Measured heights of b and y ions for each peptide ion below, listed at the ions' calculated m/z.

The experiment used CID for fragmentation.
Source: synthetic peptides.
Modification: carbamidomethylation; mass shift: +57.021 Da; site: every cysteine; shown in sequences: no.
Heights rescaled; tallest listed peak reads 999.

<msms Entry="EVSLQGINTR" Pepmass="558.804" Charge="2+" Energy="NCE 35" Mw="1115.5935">
<mass>175.119 229.118 276.167 280.661 316.150 344.690 390.210 401.233 429.234 444.749 494.283 503.294 614.314 688.374 727.398 801.458 841.441 888.490 942.489</mass>
<intensity>50 130 140 10 40 50 999 100 70 300 20 140 40 689 90 110 30 450 20</intensity>
<label>"y1+" "b2+" "y2+" "y5++" "b3+" "y6++" "y3+" "y7++" "b4+" "y8++" "y9++" "y4+" "b6+" "y6+" "b7+" "y7+" "b8+" "y8+" "b9+"</label>
</msms>

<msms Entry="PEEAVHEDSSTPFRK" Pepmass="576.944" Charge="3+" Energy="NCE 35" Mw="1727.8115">
<mass>225.645 227.103 274.171 303.214 324.695 332.158 356.145 368.211 396.680 411.727 427.182 450.282 454.193 469.241 497.709 526.251 533.762 541.225 547.335 591.749 602.291 648.383 651.826 663.310 687.344 735.415 751.865 791.860 792.352 816.387 822.447 907.379 937.474 994.411 1066.516 1081.443 1182.491</mass>
<intensity>21 276 85 11 53 181 159 21 181 287 106 53 404 74 298 96 606 383 744 11 446 138 159 149 361 181 999 74 117 808 223 138 170 53 74 32 21</intensity>
<label>"y3++" "b2+" "y4++" "y2+" "y5++" "b6++" "b3+" "y6++" "b7++" "y7++" "b4+" "y3+" "b8++" "y8++" "b9++" "b5+" "y9++" "b10++" "y4+" "b11++" "y10++" "y5+" "y11++" "b6+" "y12++" "y6+" "y13++" "b14++" "b7+" "y14++" "y7+" "b8+" "y8+" "b9+" "y9+" "b10+" "b11+"</label>
</msms>

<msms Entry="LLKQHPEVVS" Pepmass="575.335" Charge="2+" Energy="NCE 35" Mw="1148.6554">
<mass>205.118 227.175 355.270 423.745 462.251 473.279 483.329 518.793 522.814 530.282 620.388 667.341 717.441 795.400 846.483 923.495 945.552 1044.620</mass>
<intensity>20 80 20 70 110 330 50 40 999 320 450 40 10 30 70 120 120 10</intensity>
<label>"y2+" "b2+" "b3+" "b7++" "y8++" "b8++" "b4+" "y9++" "b9++" "y5+" "b5+" "y6+" "b6+" "y7+" "b7+" "y8+" "b8+" "b9+"</label>
</msms>

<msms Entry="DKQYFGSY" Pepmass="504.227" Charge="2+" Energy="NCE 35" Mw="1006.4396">
<mass>182.081 244.129 269.113 326.135 370.174 372.188 413.690 446.714 473.203 535.251 636.266 682.320 739.341 764.325 826.373</mass>
<intensity>609 70 999 220 20 90 80 10 529 490 110 400 110 150 300</intensity>
<label>"y1+" "b2+" "y2+" "y3+" "b6++" "b3+" "b7++" "y7++" "y4+" "b4+" "y5+" "b5+" "b6+" "y6+" "b7+"</label>
</msms>

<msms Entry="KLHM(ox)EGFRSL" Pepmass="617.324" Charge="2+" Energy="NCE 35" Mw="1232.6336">
<mass>242.186 375.235 379.245 428.205 496.735 508.261 522.303 526.281 551.777 553.277 579.325 655.323 708.367 855.403 992.462 1105.546</mass>
<intensity>34 34 103 69 999 207 34 69 482 413 241 69 207 276 241 103</intensity>
<label>"b2+" "y3+" "b3+" "y7++" "y8++" "b8++" "y4+" "b4+" "b9++" "y9++" "y5+" "b5+" "y6+" "y7+" "y8+" "y9+"</label>
</msms>